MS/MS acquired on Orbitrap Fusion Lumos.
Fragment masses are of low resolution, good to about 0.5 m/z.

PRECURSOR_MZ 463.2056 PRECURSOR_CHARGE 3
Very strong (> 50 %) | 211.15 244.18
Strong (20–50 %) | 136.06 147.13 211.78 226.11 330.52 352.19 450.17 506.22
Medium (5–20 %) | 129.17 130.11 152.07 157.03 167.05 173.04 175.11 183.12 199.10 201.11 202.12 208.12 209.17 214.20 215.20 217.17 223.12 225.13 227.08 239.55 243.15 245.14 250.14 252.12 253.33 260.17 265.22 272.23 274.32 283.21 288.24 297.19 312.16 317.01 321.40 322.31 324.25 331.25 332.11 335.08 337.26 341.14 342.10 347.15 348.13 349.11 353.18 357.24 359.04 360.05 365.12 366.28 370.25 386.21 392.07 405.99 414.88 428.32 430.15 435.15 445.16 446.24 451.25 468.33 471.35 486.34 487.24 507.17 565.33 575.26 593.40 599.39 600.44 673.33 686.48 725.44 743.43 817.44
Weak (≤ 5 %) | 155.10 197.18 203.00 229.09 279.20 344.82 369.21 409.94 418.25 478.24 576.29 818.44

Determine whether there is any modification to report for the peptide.
Yes, as follows: phosphorylation on S3 and phosphorylation on S4.

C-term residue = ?
K, lysine.

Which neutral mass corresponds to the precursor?
1386.595 Da; that is (m/z − 1.00728) times 3.

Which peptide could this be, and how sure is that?
RGS(ph)S(ph)PGSLEIPK
Est. probability: 90%
Competing matches: RGSS(ph)PGS(ph)LEIPK 5%
The peaks do not settle the modification site.

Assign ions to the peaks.
129.17 [a1] | 147.13 [y1] | 214.20 [b2] | 244.18 [y2] | 274.32 [b5-H3PO4 2+] | 283.21 [b3-H3PO4] | 357.24 [y3] | 386.21 [b7-H2O 2+] | 450.17 [b4-H3PO4] | 451.25 [b4-H3PO4 M+1] | 468.33 [y4-H2O] | 486.34 [y4] | 599.39 [y5] | 686.48 [y6] | 743.43 [y7]

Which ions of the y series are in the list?
y1, y2, y3, y4, y5, y6 and y7.

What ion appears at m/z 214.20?
m/z 214.20 = b2; the first 2 residues (RG), charge 1+.

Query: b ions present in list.
b2.

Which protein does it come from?
Ral GTPase-activating protein subunit alpha-1 (Ralgapa1, Q6GYP7), residues 857 to 868.